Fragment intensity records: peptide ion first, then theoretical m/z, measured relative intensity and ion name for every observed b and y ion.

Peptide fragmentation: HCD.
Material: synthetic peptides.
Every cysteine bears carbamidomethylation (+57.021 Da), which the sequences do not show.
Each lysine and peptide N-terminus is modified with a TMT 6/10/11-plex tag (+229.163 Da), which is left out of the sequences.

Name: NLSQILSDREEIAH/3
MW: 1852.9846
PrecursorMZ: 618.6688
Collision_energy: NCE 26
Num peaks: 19
156.077 100 y1
227.114 22 y2
340.198 5 y3
344.213 3 b1
377.696 10 y6++
457.297 2 b2
535.267 3 y9++
544.329 3 b3
628.862 2 b9++
672.388 13 b4
693.383 3 b10++
757.904 25 b11++
785.472 6 b5
814.446 31 b12++
849.965 80 b13++
898.556 2 b6
956.443 4 y8
1069.527 2 y9
1100.615 3 b8

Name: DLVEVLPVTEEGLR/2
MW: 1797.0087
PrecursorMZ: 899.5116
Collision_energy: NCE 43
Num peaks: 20
175.119 43 y1
288.203 3 y2
345.197 100 b1
458.281 62 b2
474.267 24 y4
557.350 40 b3
603.310 4 y5
686.392 85 b4
704.357 5 y6
785.461 43 b5
803.426 2 y7
898.545 22 b6
900.479 24 y8
1013.563 10 y9
1094.666 1 b8
1112.631 11 y10
1241.674 10 y11
1340.742 7 y12
1453.826 9 y13
1623.904 1 b13

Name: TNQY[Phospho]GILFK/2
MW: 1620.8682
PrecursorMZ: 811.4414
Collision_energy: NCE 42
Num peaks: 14
331.218 19 b1
376.276 100 y1
445.261 16 b2
523.344 32 y2
573.319 19 b3
636.428 28 y3
749.512 3 y4
806.534 11 y5
816.349 7 b4
873.371 13 b5
986.455 11 b6
1049.563 3 y6
1099.539 5 b7
1246.607 4 b8

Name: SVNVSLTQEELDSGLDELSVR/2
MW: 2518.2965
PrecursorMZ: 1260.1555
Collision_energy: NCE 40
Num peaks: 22
175.119 55 y1
317.202 61 b1
361.219 9 y3
416.271 33 b2
474.303 31 y4
530.314 97 b3
603.346 74 y5
629.382 48 b4
716.414 46 b5
829.498 33 b6
831.457 8 y7
888.479 15 y8
930.546 20 b7
975.511 100 y9
1058.604 11 b8
1187.647 11 b9
1203.622 20 y11
1316.690 9 b10
1332.664 8 y12
1461.707 8 y13
1690.813 13 y15
1890.929 12 y17

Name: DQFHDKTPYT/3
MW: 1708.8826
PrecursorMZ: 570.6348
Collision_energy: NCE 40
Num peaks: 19
120.066 3 y1
283.129 15 y2
345.197 53 b1
379.195 28 b4++
380.182 15 y3
436.709 88 b5++
473.256 100 b2
477.261 2 y6++
481.229 4 y4
545.790 2 y7++
615.338 25 b6++
619.324 4 y8++
620.324 96 b3
665.861 11 b7++
757.383 8 b4
838.487 6 y5
872.410 23 b5
953.514 7 y6
1090.573 2 y7

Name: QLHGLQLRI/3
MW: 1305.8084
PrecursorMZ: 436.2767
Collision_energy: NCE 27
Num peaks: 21
132.102 2 y1
288.203 4 y2
304.690 75 b3++
321.719 1 y5++
333.200 63 b4++
350.229 1 y6++
358.229 26 b1
389.742 16 b5++
401.287 13 y3
418.759 18 y7++
453.772 16 b6++
471.313 75 b2
475.301 2 y8++
510.314 3 b7++
529.346 42 y4
608.372 9 b3
642.430 20 y5
665.393 3 b4
699.451 100 y6
778.477 1 b5
836.510 4 y7

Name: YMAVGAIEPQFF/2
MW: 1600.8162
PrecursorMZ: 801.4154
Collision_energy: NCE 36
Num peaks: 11
166.086 15 y1
313.155 18 y2
393.234 17 b1
524.274 17 b2
538.266 12 y4
595.311 40 b3
694.380 38 b4
751.401 41 b5
822.438 100 b6
935.522 44 b7
1064.565 61 b8

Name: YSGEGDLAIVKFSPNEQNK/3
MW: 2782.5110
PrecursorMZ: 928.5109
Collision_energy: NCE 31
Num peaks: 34
376.276 24 y1
393.234 32 b1
479.761 8 y6++
480.266 16 b2
490.319 20 y2
537.287 4 b3
618.377 20 y3
666.330 20 b4
747.420 8 y4
775.441 40 y9++
796.458 88 b11++
824.975 32 y10++
838.378 76 b6
861.463 8 y5
869.993 68 b12++
881.517 16 y11++
913.509 100 b13++
951.462 16 b7
958.516 92 y6
973.577 68 y13++
1019.057 8 b15++
1022.499 36 b8
1045.548 60 y7
1059.602 20 y15++
1083.578 20 b16++
1135.583 28 b9
1147.607 12 b17++
1152.634 16 y17++
1192.616 48 y8
1196.150 36 y18++
1204.629 12 b18++
1234.652 20 b10
1549.874 12 y9
1648.942 8 y10

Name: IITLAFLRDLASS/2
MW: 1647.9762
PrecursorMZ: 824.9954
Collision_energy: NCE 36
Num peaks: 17
193.082 2 y2
343.254 33 b1
456.338 17 b2
557.386 11 b3
579.384 11 b8++
636.898 100 b9++
670.470 9 b4
693.440 4 b10++
728.958 4 b11++
741.507 18 b5
772.474 4 b12++
888.576 12 b6
979.521 5 y9
1001.660 4 b7
1092.605 4 y10
1193.652 10 y11
1306.737 11 y12